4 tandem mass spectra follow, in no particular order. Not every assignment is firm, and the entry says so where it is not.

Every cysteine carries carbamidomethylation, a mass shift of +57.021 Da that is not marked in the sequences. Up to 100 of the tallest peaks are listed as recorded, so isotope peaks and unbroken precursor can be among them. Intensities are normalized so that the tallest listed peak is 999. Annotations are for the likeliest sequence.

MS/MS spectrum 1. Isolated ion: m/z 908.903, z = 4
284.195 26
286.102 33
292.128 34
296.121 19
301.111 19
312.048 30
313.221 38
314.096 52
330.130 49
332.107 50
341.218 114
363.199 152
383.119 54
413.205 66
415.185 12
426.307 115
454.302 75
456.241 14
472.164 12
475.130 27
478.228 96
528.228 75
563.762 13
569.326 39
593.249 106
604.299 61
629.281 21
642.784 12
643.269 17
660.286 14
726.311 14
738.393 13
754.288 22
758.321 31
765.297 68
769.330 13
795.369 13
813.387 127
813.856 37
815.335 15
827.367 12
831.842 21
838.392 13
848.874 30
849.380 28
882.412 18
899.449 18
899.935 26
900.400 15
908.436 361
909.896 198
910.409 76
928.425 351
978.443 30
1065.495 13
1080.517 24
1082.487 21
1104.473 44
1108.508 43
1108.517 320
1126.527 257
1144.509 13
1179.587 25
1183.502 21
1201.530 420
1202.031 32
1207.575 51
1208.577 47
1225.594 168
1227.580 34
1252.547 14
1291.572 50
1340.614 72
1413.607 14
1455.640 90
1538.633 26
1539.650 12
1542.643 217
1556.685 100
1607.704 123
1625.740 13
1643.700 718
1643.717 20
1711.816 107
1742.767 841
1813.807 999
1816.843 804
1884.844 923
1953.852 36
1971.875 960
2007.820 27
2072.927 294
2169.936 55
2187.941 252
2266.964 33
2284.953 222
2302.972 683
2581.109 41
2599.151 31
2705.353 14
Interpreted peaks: nothing assigned
Proposed peptides: none found

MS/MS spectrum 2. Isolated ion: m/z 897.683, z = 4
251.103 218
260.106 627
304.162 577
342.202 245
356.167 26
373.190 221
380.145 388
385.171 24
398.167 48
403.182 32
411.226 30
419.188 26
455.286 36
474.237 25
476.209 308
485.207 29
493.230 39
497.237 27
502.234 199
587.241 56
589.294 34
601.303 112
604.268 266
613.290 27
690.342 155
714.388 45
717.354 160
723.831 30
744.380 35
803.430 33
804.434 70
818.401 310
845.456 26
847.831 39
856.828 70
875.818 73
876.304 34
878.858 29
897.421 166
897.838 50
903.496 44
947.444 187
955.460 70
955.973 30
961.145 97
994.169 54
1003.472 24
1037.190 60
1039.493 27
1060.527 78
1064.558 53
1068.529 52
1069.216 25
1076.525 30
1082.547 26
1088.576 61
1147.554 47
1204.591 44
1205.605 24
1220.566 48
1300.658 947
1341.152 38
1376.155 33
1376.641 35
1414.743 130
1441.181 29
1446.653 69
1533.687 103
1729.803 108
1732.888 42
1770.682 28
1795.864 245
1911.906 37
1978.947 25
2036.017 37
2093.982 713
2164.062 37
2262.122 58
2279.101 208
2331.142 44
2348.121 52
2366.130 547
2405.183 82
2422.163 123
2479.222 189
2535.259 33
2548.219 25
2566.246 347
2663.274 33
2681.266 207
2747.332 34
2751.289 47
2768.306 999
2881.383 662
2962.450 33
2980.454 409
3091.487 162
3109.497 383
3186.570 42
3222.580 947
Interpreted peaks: 304.162 is y2 +ER; 419.188 is y3 +D; 476.209 is y4 +G; 604.268 is y5 +Q; 717.354 is y6 +L; 818.401 is y7 +T; 947.444 is y8 +E; 1060.527 is y9 +L; 1220.566 is y10 +C; 1446.653 is y12 +PE; 723.831 is y12^2+; 1533.687 is y13 +S; 1729.803 is y15 +PV; 260.106 is b2 +CV; 373.190 is b3 +L; 502.234 is b4 +E; 601.303 is b5 +V; 714.388 is b6 +I; 1003.472 is b9 +SDS; 587.241 is y5-NH3; 2366.130 is y20-H2O; 2566.246 is y22-H2O; 2768.306 is y24-H2O; 2036.017 is b18-H2O; 2751.289 is b24-H2O; 1376.155 is b24-H2O^2+; 474.237 is a4; 342.202 is int VLE; 403.182 is int ISDS; 455.286 is int LEVI
Proposed peptides:
1. CVLEVISDSLSK(gg)PSPMPVSPECLETLQGDER picked at isotope +1 (prob. 99%)
Share of listed intensity explained: 41%

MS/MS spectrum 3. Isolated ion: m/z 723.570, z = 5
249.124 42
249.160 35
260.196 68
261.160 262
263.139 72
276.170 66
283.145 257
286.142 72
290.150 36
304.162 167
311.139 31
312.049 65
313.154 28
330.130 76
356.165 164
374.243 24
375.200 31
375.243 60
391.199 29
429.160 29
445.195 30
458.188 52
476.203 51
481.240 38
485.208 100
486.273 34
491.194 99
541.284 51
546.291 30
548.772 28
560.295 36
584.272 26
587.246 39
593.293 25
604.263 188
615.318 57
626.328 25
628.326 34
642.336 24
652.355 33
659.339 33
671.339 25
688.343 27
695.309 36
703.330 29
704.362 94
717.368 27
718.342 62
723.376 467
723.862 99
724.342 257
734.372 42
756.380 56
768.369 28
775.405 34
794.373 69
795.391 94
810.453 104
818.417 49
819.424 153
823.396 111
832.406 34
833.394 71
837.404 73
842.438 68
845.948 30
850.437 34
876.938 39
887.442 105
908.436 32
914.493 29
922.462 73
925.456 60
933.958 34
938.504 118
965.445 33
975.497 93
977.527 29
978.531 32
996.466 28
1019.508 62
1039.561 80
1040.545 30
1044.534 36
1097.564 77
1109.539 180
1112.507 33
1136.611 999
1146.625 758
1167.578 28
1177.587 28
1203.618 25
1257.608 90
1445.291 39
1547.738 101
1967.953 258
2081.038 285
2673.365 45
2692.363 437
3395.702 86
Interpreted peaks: nothing assigned
Proposed peptides: no peptide assigned

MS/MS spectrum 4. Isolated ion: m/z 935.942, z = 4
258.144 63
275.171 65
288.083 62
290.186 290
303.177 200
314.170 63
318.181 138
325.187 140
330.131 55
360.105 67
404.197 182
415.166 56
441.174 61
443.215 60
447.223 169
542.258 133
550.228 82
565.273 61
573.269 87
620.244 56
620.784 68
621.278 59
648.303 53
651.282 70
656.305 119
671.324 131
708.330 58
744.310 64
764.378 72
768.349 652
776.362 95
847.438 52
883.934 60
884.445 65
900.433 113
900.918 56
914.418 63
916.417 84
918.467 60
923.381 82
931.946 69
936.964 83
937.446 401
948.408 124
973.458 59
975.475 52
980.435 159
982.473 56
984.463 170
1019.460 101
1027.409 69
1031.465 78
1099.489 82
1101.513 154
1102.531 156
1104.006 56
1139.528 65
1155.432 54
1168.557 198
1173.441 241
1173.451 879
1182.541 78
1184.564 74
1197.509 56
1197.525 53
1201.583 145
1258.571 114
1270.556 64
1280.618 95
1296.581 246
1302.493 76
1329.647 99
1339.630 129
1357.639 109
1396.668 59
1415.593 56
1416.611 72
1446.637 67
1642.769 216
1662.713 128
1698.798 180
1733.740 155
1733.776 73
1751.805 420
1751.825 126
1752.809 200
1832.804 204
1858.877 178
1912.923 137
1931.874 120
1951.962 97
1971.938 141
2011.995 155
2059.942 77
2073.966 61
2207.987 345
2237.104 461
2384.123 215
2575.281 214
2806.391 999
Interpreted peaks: 542.258 is y5; 768.349 is y7 +PE; 1101.513 is y10 +YGI; 1751.805 is y16; 776.362 is y21^3+; 2384.123 is y22 +G; 1751.825 is y33^2+; 441.174 is b4; 656.305 is b6 +SK; 916.417 is b8 +PY; 1258.571 is b12; 1357.639 is b13 +V; 764.378 is b15^2+ +GL; 1642.769 is b16 +D; 1733.776 is y16-H2O; 620.784 is b12-H2O^2+; 621.278 is b12-NH3^2+; 1339.630 is b13-H2O; 1396.668 is b14-H2O; 1858.877 is b18-H2O; 1971.938 is b19-H2O; 1329.647 is a13; 415.166 is int PGME; 550.228 is int PEHAD; 1752.809 is y16 isotope
Proposed peptides:
1. THSDSKPYGPTSVGLDFSLPGMEHVYGIPEHADSL (prob. 90%)
Share of listed intensity explained: 27%

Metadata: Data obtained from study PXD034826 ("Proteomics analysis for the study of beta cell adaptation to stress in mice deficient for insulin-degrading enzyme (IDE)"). The origin of the sample is Mus musculus. Protease used: trypsin. MS used: timsTOF. Note that fragments of known charge are reported as if singly charged.